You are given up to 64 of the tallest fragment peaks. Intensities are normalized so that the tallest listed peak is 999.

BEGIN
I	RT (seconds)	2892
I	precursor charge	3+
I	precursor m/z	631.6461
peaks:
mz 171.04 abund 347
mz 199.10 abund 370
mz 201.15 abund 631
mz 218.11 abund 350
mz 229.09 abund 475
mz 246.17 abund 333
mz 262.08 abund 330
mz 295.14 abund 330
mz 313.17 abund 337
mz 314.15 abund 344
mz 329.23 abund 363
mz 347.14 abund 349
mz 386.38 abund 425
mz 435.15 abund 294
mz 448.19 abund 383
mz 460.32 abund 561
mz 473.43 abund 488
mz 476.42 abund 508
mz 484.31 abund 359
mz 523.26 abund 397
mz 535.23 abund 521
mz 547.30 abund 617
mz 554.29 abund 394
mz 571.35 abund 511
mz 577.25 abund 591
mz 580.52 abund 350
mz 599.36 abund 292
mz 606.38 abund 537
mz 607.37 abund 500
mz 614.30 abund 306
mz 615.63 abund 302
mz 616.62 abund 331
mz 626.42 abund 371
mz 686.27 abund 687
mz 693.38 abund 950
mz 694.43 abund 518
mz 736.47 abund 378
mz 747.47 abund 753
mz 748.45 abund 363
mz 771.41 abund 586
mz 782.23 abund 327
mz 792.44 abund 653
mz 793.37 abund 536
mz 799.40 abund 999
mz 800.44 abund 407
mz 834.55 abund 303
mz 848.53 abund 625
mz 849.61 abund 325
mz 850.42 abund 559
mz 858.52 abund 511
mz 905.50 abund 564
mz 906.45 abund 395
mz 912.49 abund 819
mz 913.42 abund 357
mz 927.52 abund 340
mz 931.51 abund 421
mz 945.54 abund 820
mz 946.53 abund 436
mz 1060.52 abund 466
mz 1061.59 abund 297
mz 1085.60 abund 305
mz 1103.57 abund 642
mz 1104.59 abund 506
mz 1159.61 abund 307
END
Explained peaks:
y2 +AK	218.11
y3 +E	347.14
y4 +I	460.32
y6 +FE	736.47
y7 +N	850.42
b2 +AE	201.15
b5 +NAH	523.26
b6 +Y	686.27
b7 +I	799.40
b8 +L	912.49
b7+i	800.44
b8+i	913.42
Possible peptides: {"AENAHYILMNFEIEAK": "99%"}
Formula: C85H129N21O26S; Calculated mass: 1891.9138 Da; Bond coverage: 10 of 15; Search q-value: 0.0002; Neutral mass: 1891.916 Da

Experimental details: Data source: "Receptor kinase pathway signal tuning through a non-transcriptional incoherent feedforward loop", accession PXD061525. Sample origin: Arabidopsis thaliana. Peptides were generated by digestion with trypsin. Which instrument? Orbitrap Fusion. Low-resolution MS/MS; allow 0.5 m/z on fragment masses.